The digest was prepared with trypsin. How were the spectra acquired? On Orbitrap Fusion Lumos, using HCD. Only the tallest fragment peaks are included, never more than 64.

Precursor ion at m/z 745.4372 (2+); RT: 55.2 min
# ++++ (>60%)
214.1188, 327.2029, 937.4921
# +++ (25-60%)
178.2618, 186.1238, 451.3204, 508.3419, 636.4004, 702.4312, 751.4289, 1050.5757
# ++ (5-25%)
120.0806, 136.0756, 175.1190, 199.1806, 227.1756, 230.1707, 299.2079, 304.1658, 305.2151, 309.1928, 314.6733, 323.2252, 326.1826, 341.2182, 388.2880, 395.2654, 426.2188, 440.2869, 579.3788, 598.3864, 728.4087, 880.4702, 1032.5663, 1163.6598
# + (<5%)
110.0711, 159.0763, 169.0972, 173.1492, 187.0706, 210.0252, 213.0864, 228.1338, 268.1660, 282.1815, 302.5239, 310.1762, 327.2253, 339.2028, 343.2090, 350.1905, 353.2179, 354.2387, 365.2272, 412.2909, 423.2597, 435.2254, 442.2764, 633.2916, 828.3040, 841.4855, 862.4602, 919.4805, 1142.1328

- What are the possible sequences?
  NVLLLGEDGAGK(+304.21)
Confidence in the match: 90%

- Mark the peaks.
  159.0763 internal GE-CO; 186.1238 a2; 187.0706 internal GE; 199.1806 internal LL-CO; 214.1188 b2; 227.1756 internal LL; 299.2079 a3; 305.2151 intact tag; 309.1928 b3-H2O; 310.1762 b3-NH3; 327.2029 b3; 412.2909 a4; 423.2597 b4-NH3; 440.2869 b4; 451.3204 y1; 508.3419 y2; 579.3788 y3; 636.4004 y4; 751.4289 y5; 862.4602 y6-H2O; 880.4702 y6; 919.4805 y7-H2O; 937.4921 y7; 1032.5663 y8-H2O; 1050.5757 y8; 1163.6598 y9

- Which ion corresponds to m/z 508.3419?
  m/z 508.3419 is due to y2, that is, the last 2 residues (GK), charge 1+.

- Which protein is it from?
  Cytoplasmic dynein 1 light intermediate chain 1 (Dync1li1, Q8R1Q8), residues 69 to 80.

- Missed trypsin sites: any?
  No missed cleavages.

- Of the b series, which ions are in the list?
  b2, b3 and b4.